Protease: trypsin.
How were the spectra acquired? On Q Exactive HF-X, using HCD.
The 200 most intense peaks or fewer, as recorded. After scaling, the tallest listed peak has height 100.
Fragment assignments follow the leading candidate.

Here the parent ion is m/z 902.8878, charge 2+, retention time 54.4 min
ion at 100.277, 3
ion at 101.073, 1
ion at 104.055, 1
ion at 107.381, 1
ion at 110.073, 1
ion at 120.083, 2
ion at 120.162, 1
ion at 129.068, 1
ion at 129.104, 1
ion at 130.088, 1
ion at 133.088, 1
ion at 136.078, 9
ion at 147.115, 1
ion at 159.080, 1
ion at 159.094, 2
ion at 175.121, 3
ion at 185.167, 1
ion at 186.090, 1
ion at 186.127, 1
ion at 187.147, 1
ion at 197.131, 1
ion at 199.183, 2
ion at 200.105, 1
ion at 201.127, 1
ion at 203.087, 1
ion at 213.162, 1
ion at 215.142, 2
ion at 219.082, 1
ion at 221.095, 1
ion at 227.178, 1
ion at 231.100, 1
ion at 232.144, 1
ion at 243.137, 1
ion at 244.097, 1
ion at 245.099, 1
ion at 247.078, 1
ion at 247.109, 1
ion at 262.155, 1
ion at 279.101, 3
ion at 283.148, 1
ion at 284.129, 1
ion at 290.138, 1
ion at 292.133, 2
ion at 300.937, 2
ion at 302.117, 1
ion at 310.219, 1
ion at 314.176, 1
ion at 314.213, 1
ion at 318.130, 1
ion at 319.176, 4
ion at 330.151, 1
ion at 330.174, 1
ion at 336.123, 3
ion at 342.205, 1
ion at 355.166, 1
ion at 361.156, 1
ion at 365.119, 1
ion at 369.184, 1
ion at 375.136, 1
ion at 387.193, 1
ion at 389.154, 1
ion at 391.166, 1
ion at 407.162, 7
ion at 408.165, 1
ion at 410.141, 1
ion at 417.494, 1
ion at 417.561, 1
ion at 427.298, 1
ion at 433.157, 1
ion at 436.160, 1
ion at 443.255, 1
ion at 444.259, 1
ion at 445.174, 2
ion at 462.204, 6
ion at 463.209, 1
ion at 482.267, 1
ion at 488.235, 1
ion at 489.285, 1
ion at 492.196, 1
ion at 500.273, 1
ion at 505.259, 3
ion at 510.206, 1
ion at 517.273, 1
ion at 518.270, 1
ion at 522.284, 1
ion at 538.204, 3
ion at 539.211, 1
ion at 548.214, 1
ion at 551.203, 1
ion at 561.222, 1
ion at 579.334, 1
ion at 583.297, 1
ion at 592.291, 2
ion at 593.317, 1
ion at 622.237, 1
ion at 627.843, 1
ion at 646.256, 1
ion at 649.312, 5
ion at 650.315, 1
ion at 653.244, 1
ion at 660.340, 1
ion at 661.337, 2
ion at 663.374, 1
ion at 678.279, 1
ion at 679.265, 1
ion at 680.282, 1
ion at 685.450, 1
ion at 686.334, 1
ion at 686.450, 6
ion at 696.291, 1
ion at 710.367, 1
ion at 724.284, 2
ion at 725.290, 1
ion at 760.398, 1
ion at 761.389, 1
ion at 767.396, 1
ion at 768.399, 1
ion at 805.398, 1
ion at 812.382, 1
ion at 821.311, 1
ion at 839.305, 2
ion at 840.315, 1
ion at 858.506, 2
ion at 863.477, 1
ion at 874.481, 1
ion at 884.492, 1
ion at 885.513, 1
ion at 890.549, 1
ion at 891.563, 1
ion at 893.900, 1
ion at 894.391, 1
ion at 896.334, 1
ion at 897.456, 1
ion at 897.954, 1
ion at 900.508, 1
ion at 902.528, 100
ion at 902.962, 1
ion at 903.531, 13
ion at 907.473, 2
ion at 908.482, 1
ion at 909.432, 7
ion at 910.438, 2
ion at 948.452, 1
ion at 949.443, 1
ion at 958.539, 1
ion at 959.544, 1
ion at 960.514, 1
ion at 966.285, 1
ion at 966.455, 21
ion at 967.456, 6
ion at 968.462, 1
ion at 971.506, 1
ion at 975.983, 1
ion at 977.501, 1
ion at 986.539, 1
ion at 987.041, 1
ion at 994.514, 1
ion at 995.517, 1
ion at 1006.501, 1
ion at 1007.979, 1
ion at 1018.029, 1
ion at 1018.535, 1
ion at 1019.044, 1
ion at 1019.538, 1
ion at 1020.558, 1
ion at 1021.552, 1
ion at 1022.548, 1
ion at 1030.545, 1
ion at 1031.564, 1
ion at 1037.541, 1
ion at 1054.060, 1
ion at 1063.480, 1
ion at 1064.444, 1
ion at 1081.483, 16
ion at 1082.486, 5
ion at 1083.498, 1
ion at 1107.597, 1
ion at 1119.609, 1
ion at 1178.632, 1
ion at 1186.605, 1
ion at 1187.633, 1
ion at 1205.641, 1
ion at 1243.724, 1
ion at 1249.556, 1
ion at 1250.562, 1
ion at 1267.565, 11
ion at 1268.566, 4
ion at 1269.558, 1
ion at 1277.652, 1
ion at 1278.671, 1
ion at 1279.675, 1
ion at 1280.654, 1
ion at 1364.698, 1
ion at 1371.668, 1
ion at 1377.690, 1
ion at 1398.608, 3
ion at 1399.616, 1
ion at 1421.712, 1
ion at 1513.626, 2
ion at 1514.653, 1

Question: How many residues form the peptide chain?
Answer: Residue count: 16.

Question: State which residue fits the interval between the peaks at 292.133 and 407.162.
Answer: The difference is 115.029, which corresponds to aspartate (D), residue mass 115.027.

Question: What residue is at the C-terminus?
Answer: Arginine, written R.

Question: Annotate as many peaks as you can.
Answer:
* 175.12 = y1 +R
* 262.16 = y2 +S
* 319.18 = y3 +G
* 505.26 = y4 +W
* 592.29 = y5 +S
* 649.31 = y6 +G
* 812.38 = y7 +Y
* 909.43 = y8 +P
* 966.46 = y9 +G
* 1081.48 = y10 +D
* 1267.57 = y11 +W
* 1398.61 = y12 +M
* 1513.63 = y13 +D
* 129.07 = b2 +AG
* 292.13 = b3 +Y
* 407.16 = b4 +D
* 538.20 = b5 +M
* 724.28 = b6 +W
* 896.33 = b8 +DG
* 488.24 = y4-NH3
* 948.45 = y9-H2O
* 1063.48 = y10-H2O
* 1249.56 = y11-H2O
* 389.15 = b4-H2O
* 101.07 = a2
* 510.21 = a5
* 696.29 = a6
* 219.08 = internal-DM-CO
* 221.10 = internal-GY
* 247.08 = internal-DM
* 279.10 = internal-YD
* 290.14 = internal-MW-CO
* 302.12 = internal-WD
* 318.13 = internal-MW
* 336.12 = internal-GYD
* 410.14 = internal-YDM
* 433.16 = internal-DMW
* 104.06 = immonium M
* 136.08 = immonium Y
* 159.09 = immonium W
* 408.17 = b4 13C
* 539.21 = b5 13C
* 650.32 = y6 13C
* 725.29 = b6 13C
* 910.44 = y8 13C
* 967.46 = y9 13C
* 968.46 = y9 13C2
* 1082.49 = y10 13C
* 1083.50 = y10 13C2
* 1250.56 = y11-H2O 13C
* 1268.57 = y11 13C
* 1269.56 = y11 13C2
* 1399.62 = y12 13C

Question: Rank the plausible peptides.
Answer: AGYDMWDGPYGSWGSR (99%)

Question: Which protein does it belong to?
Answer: Aldo/keto reductase (KII88_02870, A0AB35FXR3, Leuconostoc gelidum), residues 97 to 112; number of other genes with the same peptide: 2.

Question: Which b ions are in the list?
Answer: b2, b3, b4, b5, b6 and b8.

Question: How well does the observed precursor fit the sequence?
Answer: Error +16.6 ppm vs. calculated m/z 902.8728.

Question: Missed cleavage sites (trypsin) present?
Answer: There are none.